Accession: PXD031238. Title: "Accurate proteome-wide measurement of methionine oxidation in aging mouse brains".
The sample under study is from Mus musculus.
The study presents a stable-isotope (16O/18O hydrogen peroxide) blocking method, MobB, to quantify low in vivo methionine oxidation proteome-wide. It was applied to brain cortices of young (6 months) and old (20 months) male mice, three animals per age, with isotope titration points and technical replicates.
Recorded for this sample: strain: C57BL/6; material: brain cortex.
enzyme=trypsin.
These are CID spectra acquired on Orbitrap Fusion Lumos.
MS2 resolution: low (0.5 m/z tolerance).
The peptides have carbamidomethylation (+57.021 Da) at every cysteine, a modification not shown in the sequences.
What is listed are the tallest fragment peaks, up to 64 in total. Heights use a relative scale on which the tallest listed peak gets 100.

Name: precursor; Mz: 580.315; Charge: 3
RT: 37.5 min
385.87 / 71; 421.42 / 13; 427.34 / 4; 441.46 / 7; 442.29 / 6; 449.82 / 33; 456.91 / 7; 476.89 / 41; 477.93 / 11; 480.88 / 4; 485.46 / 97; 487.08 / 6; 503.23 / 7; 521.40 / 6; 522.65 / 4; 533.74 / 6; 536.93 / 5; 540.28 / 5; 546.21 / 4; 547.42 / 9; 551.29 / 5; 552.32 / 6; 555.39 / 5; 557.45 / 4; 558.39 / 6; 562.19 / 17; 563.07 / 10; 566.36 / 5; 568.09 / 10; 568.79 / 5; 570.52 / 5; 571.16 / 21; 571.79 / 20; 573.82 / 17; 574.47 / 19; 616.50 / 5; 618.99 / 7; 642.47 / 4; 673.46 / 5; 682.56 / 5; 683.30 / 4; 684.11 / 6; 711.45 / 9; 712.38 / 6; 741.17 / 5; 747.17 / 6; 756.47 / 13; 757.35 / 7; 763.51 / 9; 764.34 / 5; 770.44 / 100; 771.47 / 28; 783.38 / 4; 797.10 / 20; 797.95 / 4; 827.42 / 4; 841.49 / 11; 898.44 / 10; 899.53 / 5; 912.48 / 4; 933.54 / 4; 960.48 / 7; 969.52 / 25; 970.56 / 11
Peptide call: KVDNADLAAAPGLEQVK
Confidence: 0.99
Calculated mass: 1737.9261 Da | Bonds covered: 6 of 16 | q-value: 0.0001
Ion assignments:
ion	m/z
y7²⁺	385.87
y8²⁺	421.42
b9²⁺	449.82
y9²⁺	456.91
b10²⁺	485.46
y4	503.23
b12²⁺	562.19
precursor-H2O³⁺	574.47
b13²⁺	618.99
y6	673.46
b7 or y15²⁺	756.47
y7	770.44
y7 isotope	771.47
b16²⁺ or y16-H2O²⁺	797.10
b8	827.42
y8	841.49
b9	898.44
b9 isotope	899.53
y9	912.48
b10	969.52
b10 isotope	970.56